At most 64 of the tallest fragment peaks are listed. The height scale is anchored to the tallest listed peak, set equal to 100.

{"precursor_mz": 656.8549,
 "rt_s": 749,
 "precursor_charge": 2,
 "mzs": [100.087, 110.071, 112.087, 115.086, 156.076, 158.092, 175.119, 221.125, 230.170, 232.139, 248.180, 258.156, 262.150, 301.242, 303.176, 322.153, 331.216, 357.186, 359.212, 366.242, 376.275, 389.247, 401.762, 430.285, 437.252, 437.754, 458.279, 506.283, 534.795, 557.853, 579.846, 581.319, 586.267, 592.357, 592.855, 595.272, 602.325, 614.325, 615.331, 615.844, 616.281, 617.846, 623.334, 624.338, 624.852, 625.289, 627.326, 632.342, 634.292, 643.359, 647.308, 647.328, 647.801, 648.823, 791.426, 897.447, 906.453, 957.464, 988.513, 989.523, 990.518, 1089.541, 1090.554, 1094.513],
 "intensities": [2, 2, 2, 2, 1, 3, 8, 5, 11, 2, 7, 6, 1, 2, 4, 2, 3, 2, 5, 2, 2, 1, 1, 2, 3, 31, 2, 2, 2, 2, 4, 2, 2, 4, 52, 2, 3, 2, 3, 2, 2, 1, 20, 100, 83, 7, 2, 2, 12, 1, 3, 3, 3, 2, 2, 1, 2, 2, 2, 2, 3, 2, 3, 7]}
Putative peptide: [TMT6plex]-EVGQM[Oxidation]M[Oxidation]K[TMT6plex] - 90%
Modifications: a TMT 6/10/11-plex tag on the N-terminus, oxidation on M5, oxidation on M6 and a TMT 6/10/11-plex tag on K7; Molecular formula: C49[13C]8H99N11[15N]2O17S2; Calculated mass: 1311.6932 Da; Precursor mass error: +1.5 ppm; Bonds covered: 4 of 6; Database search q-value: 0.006; Order not fixed by the main ion series: G3-Q4
Fragment assignments:
230.170	whole tag
331.216	a1
359.212	b1
376.275	y1
430.285	a2
458.279	b2
506.283	y2-NH3
624.852	precursor-CH4SO^2
643.359	b4
791.426	y5-CH4SO

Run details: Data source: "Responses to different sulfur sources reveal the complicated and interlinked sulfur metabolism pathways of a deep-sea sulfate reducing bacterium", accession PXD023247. Sample species: Oceanidesulfovibrio marinus. Experimental condition: run type: fraction series; strain: CS1; material: cells. Enzyme: trypsin. Instrument = Q Exactive Plus; fragmentation = HCD.